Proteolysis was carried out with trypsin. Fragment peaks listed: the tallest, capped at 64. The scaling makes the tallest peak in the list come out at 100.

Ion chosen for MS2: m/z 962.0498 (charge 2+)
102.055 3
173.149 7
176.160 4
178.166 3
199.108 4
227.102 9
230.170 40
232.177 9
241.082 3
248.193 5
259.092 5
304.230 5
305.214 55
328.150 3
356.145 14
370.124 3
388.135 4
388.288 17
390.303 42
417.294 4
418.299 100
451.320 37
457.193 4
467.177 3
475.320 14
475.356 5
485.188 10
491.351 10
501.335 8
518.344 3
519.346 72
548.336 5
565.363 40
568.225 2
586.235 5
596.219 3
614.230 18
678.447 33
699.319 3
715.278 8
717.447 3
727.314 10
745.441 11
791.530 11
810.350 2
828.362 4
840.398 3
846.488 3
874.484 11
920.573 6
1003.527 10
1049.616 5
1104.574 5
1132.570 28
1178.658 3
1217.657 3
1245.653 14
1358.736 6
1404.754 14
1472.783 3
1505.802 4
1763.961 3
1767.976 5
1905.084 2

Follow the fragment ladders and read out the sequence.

The neutral mass calculated from the precursor m/z 962.0498 and charge 2+ is 1922.085 Da.

y series, C-terminal residue first, counted from water plus a proton (19.018):
y1 451.320: +432.302 = K(+304.21)
y2 565.363: +114.043 = N
y3 678.447: +113.084 = L/I
y4 791.530: +113.083 = L/I
y5 920.573: +129.043 = E
y6 1049.616: +129.043 = E
y7 1178.658: +129.042 = E
y9 1404.754: +226.096 = a gap that may be E + P (this step gives no order)
y10 1505.802: +101.048 = T
Delta mass, final y ion to intact peptide (MH+): 417.29 = L/I with the terminal +304.21

Reading the b ions from the N-terminus, with a proton (1.007) as the start:
b1 418.299: +417.292 = L/I with the terminal +304.21
b2 519.346: +101.047 = T
b4 745.441: +226.095 = a gap that may be E + P (this step gives no order)
b5 874.484: +129.043 = E
b6 1003.527: +129.043 = E
b7 1132.570: +129.043 = E
b8 1245.653: +113.083 = L/I
b9 1358.736: +113.083 = L/I
b10 1472.783: +114.047 = N
From the last b ion to the whole peptide (MH+, less water): 432.30 = K(+304.21)

From these steps alone: (tmtpro)-LT[226.095 Da]EEELLNK(tmtpro). Read L as L or I.

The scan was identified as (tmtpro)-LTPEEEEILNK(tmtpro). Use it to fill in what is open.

226.095 = PE (calculated 226.095)
The peptide's calculated mass is 1922.086 Da.

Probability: 0.99
Fragment annotation: 451.320 = y1, 565.363 = y2, 678.447 = y3, 791.530 = y4, 920.573 = y5, 1049.616 = y6, 1178.658 = y7, 1404.754 = y9, 1505.802 = y10, 418.299 = b1, 519.346 = b2, 745.441 = b4, 874.484 = b5, 1003.527 = b6, 1132.570 = b7, 1245.653 = b8, 1358.736 = b9, 1472.783 = b10, 548.336 = y2-NH3, 501.335 = b2-H2O, 390.303 = a1, 491.351 = a2, 717.447 = a4, 846.488 = a5, 1104.574 = a7, 1217.657 = a8, 199.108 = TP internal, 227.102 = PE internal, 241.082 = EE-H2O internal, 259.092 = EE internal, 328.150 = TPE internal, 356.145 = PEE internal, 370.124 = EEE-H2O internal, 388.135 = EEE internal, 457.193 = TPEE internal, 485.188 = PEEE internal, 614.230 = PEEEE internal, 727.314 = PEEEEI internal, 102.055 = immonium E, 305.214 = whole tag